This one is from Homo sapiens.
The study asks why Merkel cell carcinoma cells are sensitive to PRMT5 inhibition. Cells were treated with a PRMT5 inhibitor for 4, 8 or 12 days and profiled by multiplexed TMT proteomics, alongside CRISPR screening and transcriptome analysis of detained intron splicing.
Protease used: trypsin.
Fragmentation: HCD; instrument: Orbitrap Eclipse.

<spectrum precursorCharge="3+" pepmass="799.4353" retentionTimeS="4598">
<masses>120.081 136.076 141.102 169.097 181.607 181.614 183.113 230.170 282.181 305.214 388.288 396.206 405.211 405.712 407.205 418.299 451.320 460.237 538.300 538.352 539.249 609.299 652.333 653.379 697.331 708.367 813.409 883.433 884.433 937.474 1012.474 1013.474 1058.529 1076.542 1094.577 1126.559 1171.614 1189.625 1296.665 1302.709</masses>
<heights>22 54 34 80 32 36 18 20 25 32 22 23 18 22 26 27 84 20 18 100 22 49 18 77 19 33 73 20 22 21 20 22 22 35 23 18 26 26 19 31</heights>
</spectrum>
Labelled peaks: 451.320 (y1) | 538.352 (y2) | 653.379 (y3) | 813.409 (y4) | 407.205 (y4++) | 1094.577 (y7) | 539.249 (b4) | 652.333 (b5) | 1076.542 (b9) | 1189.625 (b10) | 1302.709 (b11) | 1058.529 (b9-H2O) | 1171.614 (b10-H2O) | 141.102 (internal PA-CO) | 169.097 (internal PA) | 282.181 (internal LPA) | 120.081 (immonium F) | 136.076 (immonium Y) | 305.214 (tag ion)
Peptide call: LDYFLLSHSLLPALC[Carbamidomethyl]DSK[TMTpro] (near certain)
Modifications: carbamidomethylation on C15 and a TMTpro tag on K18
Error: +2.4 ppm
Explained intensity: 62%
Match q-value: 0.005
Protein match: DNA repair nuclease/redox regulator APEX1 (APEX1, P27695)
Protein positions: 282-299
Taxon: Homo sapiens
Residues whose order the peaks leave open: L1-F4, L6-S9, P12-L14